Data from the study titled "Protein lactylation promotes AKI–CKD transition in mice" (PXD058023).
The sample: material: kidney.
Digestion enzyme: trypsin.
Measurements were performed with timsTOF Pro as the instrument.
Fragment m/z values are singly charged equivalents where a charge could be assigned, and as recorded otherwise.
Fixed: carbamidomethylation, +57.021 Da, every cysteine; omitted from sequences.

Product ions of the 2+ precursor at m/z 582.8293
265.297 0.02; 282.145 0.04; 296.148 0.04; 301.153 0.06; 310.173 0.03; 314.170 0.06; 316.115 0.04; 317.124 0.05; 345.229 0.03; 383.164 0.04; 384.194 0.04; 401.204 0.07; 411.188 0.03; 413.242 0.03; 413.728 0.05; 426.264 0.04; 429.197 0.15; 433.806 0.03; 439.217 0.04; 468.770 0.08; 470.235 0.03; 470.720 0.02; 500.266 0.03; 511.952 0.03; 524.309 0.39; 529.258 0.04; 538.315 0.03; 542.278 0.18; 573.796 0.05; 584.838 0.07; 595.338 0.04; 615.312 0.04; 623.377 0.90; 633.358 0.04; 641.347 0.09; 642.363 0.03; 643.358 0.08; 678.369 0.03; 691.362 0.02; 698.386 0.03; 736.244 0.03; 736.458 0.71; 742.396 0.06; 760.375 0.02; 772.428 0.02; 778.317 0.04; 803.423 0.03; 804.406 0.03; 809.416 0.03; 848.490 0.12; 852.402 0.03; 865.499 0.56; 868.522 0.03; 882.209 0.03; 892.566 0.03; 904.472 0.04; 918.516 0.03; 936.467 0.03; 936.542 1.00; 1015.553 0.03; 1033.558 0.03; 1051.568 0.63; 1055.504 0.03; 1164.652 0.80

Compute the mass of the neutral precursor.
In daltons, 1163.644, from (m/z − 1.00728) × 2.

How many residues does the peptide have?
The peptide has 9 residues.

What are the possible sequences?
LDAELVK(+86.04)YK (probable)

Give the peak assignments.
y2 310.17; y3 524.31; y4 623.38; y5 736.46; y6 865.50; y7 936.54; y7²⁺ 468.77; y8 1051.57; b4 429.20; b5 542.28; b6 641.35; y6-NH3 848.49; y7-H2O 918.52; y8-H2O 1033.56; b3-H2O 282.15; b4-H2O 411.19; a4 401.20; prec 1164.65; internal-AEL 314.17; internal-DAE 316.12; internal-AELV 413.24

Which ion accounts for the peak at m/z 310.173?
That's y2 at m/z 310.173, in other words the last 2 residues (YK), charge 1+.